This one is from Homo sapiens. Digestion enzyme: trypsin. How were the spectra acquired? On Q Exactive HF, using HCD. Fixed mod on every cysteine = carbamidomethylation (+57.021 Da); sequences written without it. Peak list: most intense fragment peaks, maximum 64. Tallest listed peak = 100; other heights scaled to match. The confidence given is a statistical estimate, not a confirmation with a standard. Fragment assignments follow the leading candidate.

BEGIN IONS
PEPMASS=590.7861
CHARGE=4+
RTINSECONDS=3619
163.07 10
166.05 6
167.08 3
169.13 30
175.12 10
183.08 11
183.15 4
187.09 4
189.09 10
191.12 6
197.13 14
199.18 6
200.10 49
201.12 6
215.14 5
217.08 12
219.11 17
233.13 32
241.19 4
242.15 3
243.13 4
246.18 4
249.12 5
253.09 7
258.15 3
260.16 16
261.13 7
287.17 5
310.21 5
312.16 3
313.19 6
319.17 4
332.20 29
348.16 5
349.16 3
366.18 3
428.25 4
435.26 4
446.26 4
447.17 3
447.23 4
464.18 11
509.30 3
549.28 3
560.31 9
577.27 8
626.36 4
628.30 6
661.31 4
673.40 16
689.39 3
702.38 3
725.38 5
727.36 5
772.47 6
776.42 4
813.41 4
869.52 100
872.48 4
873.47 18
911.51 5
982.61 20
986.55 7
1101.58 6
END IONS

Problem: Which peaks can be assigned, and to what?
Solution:
y2 +VK: 246.18
y4 +EA: 446.26
y6 +DK: 689.39
y7 +S: 776.42
y8 +P: 873.47
y9 +L: 986.55
y10 +D: 1101.58
y13++ +PNH: 725.38
b2 +M[Oxidation]I: 261.13
b3 +S: 348.16
y4-H2O: 428.25
b2-CH4SO: 197.13
a2: 233.13

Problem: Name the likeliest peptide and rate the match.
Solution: M[Oxidation]ISEFTWPNHDLPSDKEAVK
Certainty: high, 99%
Probable second peptide in the scan: AQLPVLLQSGR (2+), giving y1 175.12, b2 200.10, b3 313.19, y4 447.23, y5 560.31, y6 673.40, y7 772.47, y8 869.52, y9 982.61